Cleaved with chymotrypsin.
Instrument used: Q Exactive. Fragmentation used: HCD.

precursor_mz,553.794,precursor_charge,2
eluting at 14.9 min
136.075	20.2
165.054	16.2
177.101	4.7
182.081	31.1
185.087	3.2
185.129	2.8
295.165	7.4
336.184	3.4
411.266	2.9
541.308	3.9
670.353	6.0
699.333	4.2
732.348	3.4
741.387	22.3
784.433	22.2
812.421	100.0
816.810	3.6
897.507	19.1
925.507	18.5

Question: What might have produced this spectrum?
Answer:
- IAREAEAAIY (99%)

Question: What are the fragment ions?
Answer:
- y1, 182.081
- y2, 295.165
- b2, 185.129
- b5, 541.308
- b6, 670.353
- b7, 741.387
- b8, 812.421
- b9, 925.507
- a8, 784.433
- a9, 897.507
- imm Y, 136.075

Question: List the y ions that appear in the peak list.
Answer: y1 and y2.

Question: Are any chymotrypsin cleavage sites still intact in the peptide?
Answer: Zero.